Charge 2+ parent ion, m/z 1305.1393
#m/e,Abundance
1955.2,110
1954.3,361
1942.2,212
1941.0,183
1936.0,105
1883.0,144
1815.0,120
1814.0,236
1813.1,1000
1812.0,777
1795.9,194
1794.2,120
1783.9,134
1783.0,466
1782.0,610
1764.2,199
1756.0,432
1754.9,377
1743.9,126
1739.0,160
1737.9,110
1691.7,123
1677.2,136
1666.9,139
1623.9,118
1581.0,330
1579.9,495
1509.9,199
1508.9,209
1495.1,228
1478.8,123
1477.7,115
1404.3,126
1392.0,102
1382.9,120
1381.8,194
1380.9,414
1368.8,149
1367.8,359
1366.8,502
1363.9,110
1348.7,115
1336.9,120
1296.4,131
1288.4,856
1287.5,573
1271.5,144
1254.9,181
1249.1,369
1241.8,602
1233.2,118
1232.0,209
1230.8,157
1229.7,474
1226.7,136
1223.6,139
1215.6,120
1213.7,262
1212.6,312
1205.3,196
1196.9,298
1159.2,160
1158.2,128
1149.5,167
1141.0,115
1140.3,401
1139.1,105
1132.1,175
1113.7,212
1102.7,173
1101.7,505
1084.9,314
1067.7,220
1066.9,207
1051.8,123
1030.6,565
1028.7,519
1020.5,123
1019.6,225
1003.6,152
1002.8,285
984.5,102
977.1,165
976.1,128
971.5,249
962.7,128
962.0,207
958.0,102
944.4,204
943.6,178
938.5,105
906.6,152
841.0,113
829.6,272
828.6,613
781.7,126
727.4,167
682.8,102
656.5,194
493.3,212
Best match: ISIQINEGPYQHQASDTAYQFAK
Assignment confidence: 0.99
Elemental formula: C116H173N31O38
Error: +3.2 ppm
Explained intensity: 50%
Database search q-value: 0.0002
Stretches of unproven order: I3-Q4, I5-N6, P9-Q11, Q20-K23
Annotated peaks:
| m/z | ion |
|---|---|
| 493.3 | y4 |
| 656.5 | y5 |
| 727.4 | y6 |
| 828.6 | y7 |
| 829.6 | y7 iso1 |
| 906.6 | y16^2 |
| 943.6 | y8 |
| 1030.6 | y9 |
| 1084.9 | y19^2 |
| 1101.7 | y10 |
| 1102.7 | y10 iso1 |
| 1205.3 | y21^2 |
| 1226.7 | b11-17 |
| 1229.7 | y11 |
| 1230.8 | y11 iso1 |
| 1249.1 | y22^2 |
| 1296.4 | precursor-18^2 |
| 1363.9 | b12-17 |
| 1366.8 | y12 |
| 1367.8 | y12 iso1 |
| 1380.9 | b12 |
| 1381.8 | b12 iso1 |
| 1508.9 | b13 |
| 1509.9 | b13 iso1 |
| 1579.9 | b14 |
| 1581.0 | b14 iso1 |
| 1666.9 | b15 |
| 1754.9 | y15 |
| 1756.0 | y15 iso1 |
| 1782.0 | b16 |
| 1783.0 | b16 iso1 |
| 1812.0 | y16 |
| 1813.1 | y16 iso1 |
| 1883.0 | b17 |
| 1936.0 | b18-18 |
| 1941.0 | y17 |
| 1942.2 | y17 iso1 |

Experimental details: Species listed for the study: Bathymodiolus thermophilus and Bathymodiolus azoricus. Conditions of this sample: material: gill tissue. The peptides result from digestion with trypsin. Fragments were measured at unit resolution, so match them within 0.5 m/z.